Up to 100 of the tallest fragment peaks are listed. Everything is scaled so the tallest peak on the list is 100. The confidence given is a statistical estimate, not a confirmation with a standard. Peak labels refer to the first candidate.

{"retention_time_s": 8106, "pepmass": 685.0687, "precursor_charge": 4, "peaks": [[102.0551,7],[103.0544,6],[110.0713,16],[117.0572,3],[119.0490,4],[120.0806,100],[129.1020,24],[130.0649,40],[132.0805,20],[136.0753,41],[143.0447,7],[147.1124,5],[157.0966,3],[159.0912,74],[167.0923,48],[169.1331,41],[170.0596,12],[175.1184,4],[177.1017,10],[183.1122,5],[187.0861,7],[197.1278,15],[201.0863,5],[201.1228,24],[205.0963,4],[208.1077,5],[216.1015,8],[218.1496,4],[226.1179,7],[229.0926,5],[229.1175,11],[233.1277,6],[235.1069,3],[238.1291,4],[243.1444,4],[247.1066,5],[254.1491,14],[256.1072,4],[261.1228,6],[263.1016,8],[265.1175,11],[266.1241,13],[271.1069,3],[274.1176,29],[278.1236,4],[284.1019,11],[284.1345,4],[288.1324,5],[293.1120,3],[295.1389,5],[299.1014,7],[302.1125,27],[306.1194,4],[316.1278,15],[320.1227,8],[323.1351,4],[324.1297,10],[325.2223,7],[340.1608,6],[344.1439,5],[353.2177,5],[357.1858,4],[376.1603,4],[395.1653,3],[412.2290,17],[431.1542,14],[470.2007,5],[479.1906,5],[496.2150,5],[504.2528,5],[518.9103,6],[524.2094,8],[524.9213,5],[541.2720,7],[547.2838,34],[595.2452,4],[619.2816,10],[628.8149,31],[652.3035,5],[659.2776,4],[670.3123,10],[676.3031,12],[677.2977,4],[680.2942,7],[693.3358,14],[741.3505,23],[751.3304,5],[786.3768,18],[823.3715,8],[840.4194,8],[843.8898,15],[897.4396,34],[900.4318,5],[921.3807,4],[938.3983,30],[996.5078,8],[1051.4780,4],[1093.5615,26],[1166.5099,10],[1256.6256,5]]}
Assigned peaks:
102.0551  Imm-E
110.0713  Imm-H
120.0806  Imm-F
129.1020  y1-H2O
136.0753  Imm-Y
147.1124  y1
157.0966  int. VG
159.0912  Imm-W
169.1331  int. PV-CO
177.1017  int. GF-CO
197.1278  int. PV
201.0863  int. AE
201.1228  y2-NH3
205.0963  int. GF
218.1496  y2
226.1179  b2-NH3
229.0926  int. NN
229.1175  int. DL
233.1277  int. YP-CO
235.1069  int. FD-CO
238.1291  int. H(cam)A-CO
243.1444  b2
254.1491  int. PVG
261.1228  int. YP
263.1016  int. FD
265.1175  int. EY-CO
266.1241  int. H(cam)A
274.1176  int. DW-CO
288.1324  int. WE-CO
293.1120  int. EY
302.1125  int. DW
306.1194  int. EH(cam)-H2O
316.1278  int. WE
320.1227  int. FDG
324.1297  int. EH(cam)
340.1608  b3-NH3
344.1439  int. DLD
353.2177  int. PVGV
357.1858  b3
376.1603  int. NNF
395.1653  int. EH(cam)A
412.2290  y3
431.1542  int. DWE
479.1906  int. WEY
504.2528  b4
524.2094  int. AEEH(cam)
541.2720  y4
547.2838  y10^2
619.2816  b5
628.8149  y11^2
652.3035  y5-H2O
659.2776  b6-NH3
670.3123  y5
676.3031  b6
693.3358  y12^2
741.3505  y6
786.3768  y13^2
823.3715  b7
840.4194  y7
843.8898  y14^2
897.4396  y8
900.4318  y15^2
938.3983  b8
996.5078  y9
1051.4780  b9
1093.5615  y10
1166.5099  b10
1256.6256  y11
Putative peptide: KNNFDGFDLDWEYPVGVAEEH(cam)AK (confidence 90%)
Modified residues: carbamidomethylation on H21
Chemical formula: C124H173N31O40
Mass error: +0.0 ppm
Intensity explained: 78%
Order not shown by the fragments: K1-N2

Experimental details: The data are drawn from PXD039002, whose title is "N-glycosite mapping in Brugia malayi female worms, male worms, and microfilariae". Species: Brugia malayi. The peptides result from digestion with trypsin. Acquired on Q Exactive with HCD.